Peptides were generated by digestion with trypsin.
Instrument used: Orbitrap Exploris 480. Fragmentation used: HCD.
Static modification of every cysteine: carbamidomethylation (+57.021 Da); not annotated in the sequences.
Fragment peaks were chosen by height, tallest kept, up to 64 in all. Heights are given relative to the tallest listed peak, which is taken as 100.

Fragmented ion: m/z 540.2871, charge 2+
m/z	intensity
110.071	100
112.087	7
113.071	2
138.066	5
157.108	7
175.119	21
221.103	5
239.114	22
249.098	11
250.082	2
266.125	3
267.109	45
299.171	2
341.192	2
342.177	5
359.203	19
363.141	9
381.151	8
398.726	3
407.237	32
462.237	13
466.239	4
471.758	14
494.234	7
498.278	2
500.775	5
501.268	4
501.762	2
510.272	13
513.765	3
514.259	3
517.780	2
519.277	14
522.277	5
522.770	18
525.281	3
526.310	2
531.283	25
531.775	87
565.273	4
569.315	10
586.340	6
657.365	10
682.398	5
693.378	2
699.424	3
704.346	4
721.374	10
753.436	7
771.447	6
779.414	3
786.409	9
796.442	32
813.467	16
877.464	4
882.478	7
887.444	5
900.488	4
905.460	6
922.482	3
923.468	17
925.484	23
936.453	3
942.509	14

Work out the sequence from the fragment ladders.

The neutral mass is 1078.560 Da for the 2+ precursor at m/z 540.2871.

y ions: C-terminus first, starting mass water plus a proton (19.018):
y1 175.119: +156.101 = R
y3 359.203: +184.084 = perhaps P + S (order unknown)
y5 586.340: +227.137 = perhaps A + R, or L/I + N, or Q + V (order unknown)
y6 699.424: +113.084 = L/I
y7 813.467: +114.043 = N
y8 942.509: +129.042 = E
Mass difference, last y ion to MH+: 137.06 = H

b fragments, read from the N-terminus, starting with one proton (1.007):
b2 267.109: +266.102 = perhaps E + H (order unknown)
b3 381.151: +114.042 = N
b4 494.234: +113.083 = L/I
b5 565.273: +71.039 = A
b6 721.374: +156.101 = R
b8 905.460: +184.086 = perhaps P + S (order unknown)
(MH+ - H2O) less the final b ion: 156.10 = R

Result: HENLAR<gap 184.086>R, incomplete where a mass is shown. Any L could be I.

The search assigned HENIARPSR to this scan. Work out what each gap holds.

184.086 Da is PS, whose residues add up to 184.085.
Calculated mass 1078.563 Da; observed 1078.560 Da.

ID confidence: firm
Labelled peaks:
  110.071 H immonium
  531.775 precursor-NH3²⁺
  267.109 b2
  796.442 y7-NH3
  407.237 y7²⁺
  531.283 precursor-H2O²⁺
  925.484 y8-NH3
  239.114 a2
  175.119 y1
  359.203 y3
  813.467 y7
  471.758 y8²⁺
  942.509 y8
  249.098 b2-H2O
  569.315 y5-NH3
  721.374 b6
  363.141 b3-H2O
  381.151 b3
  112.087 R-NH3 immonium
  157.108 y1-H2O
  494.234 b4
  586.340 y5
  905.460 b8
  887.444 b8-H2O
  342.177 y3-NH3
  682.398 y6-NH3
  466.239 a4
  877.464 a8
  704.346 b6-NH3
  565.273 b5
  699.424 y6
  398.726 y7-NH3²⁺
  498.278 y4-NH3
  299.171 int NIA
  341.192 y3-H2O
  693.378 a6